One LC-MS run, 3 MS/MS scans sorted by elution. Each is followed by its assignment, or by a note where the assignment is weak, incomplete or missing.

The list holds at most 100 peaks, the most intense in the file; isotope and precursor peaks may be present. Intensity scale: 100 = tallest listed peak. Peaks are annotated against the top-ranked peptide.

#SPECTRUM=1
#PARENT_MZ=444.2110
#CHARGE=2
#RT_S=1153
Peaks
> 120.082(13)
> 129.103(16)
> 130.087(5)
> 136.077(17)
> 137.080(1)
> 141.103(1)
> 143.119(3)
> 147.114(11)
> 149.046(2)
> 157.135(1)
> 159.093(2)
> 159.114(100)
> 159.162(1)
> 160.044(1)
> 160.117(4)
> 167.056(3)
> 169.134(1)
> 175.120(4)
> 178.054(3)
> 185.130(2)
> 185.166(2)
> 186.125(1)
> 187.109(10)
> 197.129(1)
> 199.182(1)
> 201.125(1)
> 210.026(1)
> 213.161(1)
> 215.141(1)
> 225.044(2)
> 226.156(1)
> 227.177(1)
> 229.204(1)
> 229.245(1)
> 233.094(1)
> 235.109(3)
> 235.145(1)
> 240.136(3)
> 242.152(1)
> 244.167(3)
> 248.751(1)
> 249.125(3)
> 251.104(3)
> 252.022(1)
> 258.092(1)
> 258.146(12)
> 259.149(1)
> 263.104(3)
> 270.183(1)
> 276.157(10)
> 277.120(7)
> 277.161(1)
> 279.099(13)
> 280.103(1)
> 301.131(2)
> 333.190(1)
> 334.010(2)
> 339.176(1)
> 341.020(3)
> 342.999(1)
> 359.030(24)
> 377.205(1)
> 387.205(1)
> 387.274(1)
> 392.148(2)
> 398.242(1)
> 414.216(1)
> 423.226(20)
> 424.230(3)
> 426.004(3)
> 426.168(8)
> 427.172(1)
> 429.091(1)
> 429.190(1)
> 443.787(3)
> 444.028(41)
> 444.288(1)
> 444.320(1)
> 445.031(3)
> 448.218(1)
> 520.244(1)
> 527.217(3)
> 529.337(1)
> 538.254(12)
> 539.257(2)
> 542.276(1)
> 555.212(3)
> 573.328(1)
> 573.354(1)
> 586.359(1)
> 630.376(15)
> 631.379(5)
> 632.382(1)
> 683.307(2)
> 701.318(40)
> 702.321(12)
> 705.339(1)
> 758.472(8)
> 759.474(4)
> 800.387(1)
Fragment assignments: 147.114 -> y1 +K, 276.157 -> y2 +E, 423.226 -> y3 +F, 538.254 -> y4 +D, 701.318 -> y5 +Y, 800.387 -> y6 +V, 187.109 -> b2 +SV, 129.103 -> y1-H2O, 130.087 -> y1-NH3, 258.146 -> y2-H2O, 520.244 -> y4-H2O, 683.307 -> y5-H2O, 159.114 -> a2, 235.109 -> int DF-CO, 249.125 -> int FE-CO, 251.104 -> int YD-CO, 263.104 -> int DF, 277.120 -> int FE, 279.099 -> int YD, 392.148 -> int DFE, 426.168 -> int YDF, 555.212 -> int YDFE, 120.082 -> imm F, 136.077 -> imm Y, 137.080 -> imm Y M+1, 160.117 -> a2 M+1, 259.149 -> y2-H2O M+1, 277.161 -> y2 M+1, 280.103 -> int YD M+1, 424.230 -> y3 M+1, 427.172 -> int YDF M+1, 539.257 -> y4 M+1, 702.321 -> y5 M+1
ID: SVYDFEK - almost certain, 98%

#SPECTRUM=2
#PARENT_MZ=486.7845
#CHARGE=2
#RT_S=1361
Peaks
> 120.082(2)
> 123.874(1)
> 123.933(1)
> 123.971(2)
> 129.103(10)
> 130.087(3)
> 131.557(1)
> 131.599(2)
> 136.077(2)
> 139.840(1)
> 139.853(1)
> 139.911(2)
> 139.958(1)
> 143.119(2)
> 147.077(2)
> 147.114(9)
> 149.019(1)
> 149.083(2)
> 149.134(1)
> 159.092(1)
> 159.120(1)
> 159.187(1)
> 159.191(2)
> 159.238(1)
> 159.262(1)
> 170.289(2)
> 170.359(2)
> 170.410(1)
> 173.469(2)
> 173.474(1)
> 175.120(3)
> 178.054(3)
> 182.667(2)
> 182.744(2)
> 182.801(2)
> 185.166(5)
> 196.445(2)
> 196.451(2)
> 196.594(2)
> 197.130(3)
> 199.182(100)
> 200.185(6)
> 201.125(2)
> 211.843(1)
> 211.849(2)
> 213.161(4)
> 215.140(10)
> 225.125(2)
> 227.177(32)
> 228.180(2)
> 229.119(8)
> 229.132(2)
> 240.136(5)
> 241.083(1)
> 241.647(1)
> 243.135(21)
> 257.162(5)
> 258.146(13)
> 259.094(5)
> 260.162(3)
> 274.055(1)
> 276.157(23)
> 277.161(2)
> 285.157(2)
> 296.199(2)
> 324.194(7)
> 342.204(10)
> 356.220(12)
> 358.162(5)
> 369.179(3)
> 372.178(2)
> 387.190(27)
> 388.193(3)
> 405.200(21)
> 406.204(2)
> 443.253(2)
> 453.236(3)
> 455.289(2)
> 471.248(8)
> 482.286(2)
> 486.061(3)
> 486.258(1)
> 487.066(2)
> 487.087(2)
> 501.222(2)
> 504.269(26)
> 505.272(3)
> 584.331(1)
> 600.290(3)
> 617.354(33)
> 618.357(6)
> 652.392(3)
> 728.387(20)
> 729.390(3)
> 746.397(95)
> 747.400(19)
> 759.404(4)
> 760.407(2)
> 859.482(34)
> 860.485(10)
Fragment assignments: 147.114 -> y1 +K, 276.157 -> y2 +E, 405.200 -> y3 +E, 504.269 -> y4 +V, 617.354 -> y5 +L, 746.397 -> y6 +E, 859.482 -> y7 +L, 227.177 -> b2 +LL, 356.220 -> b3 +E, 129.103 -> y1-H2O, 130.087 -> y1-NH3, 258.146 -> y2-H2O, 387.190 -> y3-H2O, 486.258 -> y4-H2O, 728.387 -> y6-H2O, 199.182 -> a2, 185.166 -> int LV-CO, 201.125 -> int VE-CO, 213.161 -> int LV, 215.140 -> int LE-CO, 225.125 -> int LE-H2O, 229.119 -> int VE, 241.083 -> int EE-H2O, 243.135 -> int LE, 259.094 -> int EE, 324.194 -> int ELV-H2O, 342.204 -> int ELV, 358.162 -> int VEE, 455.289 -> int LELV, 471.248 -> int ELVE, 200.185 -> a2 M+1, 228.180 -> b2 M+1, 277.161 -> y2 M+1, 388.193 -> y3-H2O M+1, 406.204 -> y3 M+1, 505.272 -> y4 M+1, 618.357 -> y5 M+1, 729.390 -> y6-H2O M+1, 747.400 -> y6 M+1, 860.485 -> y7 M+1
ID: LLELVEEK - almost certain, 98%

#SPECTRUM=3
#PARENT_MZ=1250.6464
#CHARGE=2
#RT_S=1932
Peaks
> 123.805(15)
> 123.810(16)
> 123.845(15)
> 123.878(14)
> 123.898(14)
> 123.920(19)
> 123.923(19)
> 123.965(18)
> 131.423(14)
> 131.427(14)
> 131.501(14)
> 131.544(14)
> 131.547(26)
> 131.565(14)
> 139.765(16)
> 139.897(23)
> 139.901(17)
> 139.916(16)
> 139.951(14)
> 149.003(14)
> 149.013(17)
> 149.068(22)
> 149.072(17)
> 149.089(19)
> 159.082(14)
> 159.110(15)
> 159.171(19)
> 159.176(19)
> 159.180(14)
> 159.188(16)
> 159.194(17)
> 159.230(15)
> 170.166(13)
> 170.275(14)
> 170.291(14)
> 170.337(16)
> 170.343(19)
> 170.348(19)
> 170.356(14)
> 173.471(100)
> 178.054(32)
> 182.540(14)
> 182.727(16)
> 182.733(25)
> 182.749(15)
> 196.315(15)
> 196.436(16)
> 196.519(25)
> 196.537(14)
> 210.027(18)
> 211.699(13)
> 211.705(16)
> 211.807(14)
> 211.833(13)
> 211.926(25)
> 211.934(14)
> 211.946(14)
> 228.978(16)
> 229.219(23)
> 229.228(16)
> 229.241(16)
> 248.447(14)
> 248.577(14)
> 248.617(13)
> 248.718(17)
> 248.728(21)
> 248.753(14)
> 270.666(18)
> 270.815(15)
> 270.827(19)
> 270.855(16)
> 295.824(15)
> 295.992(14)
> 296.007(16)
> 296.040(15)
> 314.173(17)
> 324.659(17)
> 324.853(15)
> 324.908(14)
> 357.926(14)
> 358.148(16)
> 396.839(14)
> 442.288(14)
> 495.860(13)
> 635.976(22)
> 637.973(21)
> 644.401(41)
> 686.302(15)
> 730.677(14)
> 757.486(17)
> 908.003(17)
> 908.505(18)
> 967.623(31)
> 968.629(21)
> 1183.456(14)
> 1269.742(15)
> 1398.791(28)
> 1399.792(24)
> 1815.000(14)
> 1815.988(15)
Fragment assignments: -
ID: unknown

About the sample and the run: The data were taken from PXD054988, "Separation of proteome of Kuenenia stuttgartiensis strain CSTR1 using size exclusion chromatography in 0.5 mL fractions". The sample was taken from Candidatus Kuenenia stuttgartensis. French press lysis, SEC (Superdex 200, 100 mM ammonium bicarbonate), GAPDH internal standard, DTT/IAA, trypsin digestion, C18 desalting, nano-LC-MS/MS on Orbitrap Fusion, 60 min gradient. Conditions of this sample: run type: fraction series; strain: CSTR1; material: cell extract; extract: size exclusion fraction F17 (0.5 mL); fraction: F17. enzyme=trypsin. Precursors were fragmented using HCD; instrument: Orbitrap Fusion.